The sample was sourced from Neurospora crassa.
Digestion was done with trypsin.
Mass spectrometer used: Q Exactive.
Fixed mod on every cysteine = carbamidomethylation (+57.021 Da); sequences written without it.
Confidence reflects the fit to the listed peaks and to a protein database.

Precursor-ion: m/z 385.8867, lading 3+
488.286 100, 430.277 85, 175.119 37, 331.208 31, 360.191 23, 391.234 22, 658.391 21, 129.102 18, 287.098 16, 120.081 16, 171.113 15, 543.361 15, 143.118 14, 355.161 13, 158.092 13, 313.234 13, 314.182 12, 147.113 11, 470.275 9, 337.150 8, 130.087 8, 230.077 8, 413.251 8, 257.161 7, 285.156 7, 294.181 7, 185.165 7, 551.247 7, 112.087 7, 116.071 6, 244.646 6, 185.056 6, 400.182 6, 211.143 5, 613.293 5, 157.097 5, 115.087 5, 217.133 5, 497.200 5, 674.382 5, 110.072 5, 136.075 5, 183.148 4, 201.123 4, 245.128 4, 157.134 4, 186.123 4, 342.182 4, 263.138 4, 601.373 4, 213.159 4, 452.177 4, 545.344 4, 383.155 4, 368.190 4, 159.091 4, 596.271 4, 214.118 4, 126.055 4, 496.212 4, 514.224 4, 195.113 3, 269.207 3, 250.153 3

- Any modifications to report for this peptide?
  No, none.

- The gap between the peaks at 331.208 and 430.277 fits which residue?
  The distance between the peaks is 99.069, which fits the residue mass of valine (V), 99.068.

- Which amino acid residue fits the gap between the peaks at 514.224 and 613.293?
  Observed difference: 99.069. Matching residue: valine (V). Residue mass: 99.068.

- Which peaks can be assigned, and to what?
  175.119 is y1 +R, 331.208 is y3 +GV, 430.277 is y4 +V, 543.361 is y5 +I, 230.077 is b2 +DN, 287.098 is b3 +G, 400.182 is b4 +L, 514.224 is b5 +N, 613.293 is b6 +V, 158.092 is y1-NH3, 257.161 is y2-NH3, 314.182 is y3-NH3, 413.251 is y4-NH3, 383.155 is b4-NH3, 496.212 is b5-H2O, 497.200 is b5-NH3, 596.271 is b6-NH3, 285.156 is internal NGL, 112.087 is imm. R-NH3

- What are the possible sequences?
  DNGLNVIVGVR [99%]

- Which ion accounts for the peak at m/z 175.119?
  The annotation at m/z 175.119 is y1, which stands for the last residue (R), charge 1+.